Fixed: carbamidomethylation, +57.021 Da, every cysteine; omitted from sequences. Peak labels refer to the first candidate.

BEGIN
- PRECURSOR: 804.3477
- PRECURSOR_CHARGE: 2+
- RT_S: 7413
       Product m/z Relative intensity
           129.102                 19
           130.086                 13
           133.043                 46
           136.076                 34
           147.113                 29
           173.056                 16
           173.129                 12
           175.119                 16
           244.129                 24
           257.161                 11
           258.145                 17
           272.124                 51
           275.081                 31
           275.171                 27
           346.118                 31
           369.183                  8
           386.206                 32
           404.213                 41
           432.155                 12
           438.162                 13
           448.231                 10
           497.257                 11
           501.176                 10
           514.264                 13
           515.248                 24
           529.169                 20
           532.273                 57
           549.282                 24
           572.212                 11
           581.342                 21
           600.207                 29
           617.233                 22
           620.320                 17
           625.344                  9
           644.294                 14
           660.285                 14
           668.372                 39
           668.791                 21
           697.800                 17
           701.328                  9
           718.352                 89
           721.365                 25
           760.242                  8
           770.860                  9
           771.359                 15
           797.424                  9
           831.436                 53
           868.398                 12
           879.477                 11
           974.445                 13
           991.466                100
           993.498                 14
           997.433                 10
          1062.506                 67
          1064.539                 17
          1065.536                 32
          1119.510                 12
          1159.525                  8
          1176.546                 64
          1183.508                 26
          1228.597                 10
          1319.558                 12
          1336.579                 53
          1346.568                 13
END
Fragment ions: 991.466 y7 | 718.352 y5 | 1062.506 y8 | 1176.546 y9 | 532.273 y4 | 831.436 y6 | 1336.579 y10 | 272.124 b3 | 133.043 imm(C(cam)) | 404.213 y3 | 386.206 y3-H2O | 346.118 int CNA | 275.081 int CN | 600.207 b6-NH3 | 147.113 y1 | 275.171 y2 | 515.248 y4-NH3 | 244.129 a3 | 617.233 b6 | 668.791 y10²⁺ | 529.169 b5-NH3 | 129.102 y1-H2O | 258.145 y2-NH3 | 173.056 b2 | 660.285 y10-NH3²⁺ | 974.445 y7-NH3 | 514.264 y4-H2O | 130.086 y1-NH3 | 432.155 b4 | 1319.558 y10-NH3 | 257.161 y2-H2O | 701.328 y5-NH3 | 1159.525 y9-NH3 | 760.242 b7-NH3
Best match: DGVCNACLWQEQK
Confidence in the match: 0.90
Monoisotopic mass: 1606.6868 Da; Intensity explained: 69%; Backbone bonds with an ion: 11 of 12; Measured neutral mass: 1606.681 Da; Order taken from the database: D1-G2

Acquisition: Experimental condition: organism: Synechococcus; treatment: cyanophage infection. The digestion used trypsin. Setup: Q Exactive, HCD.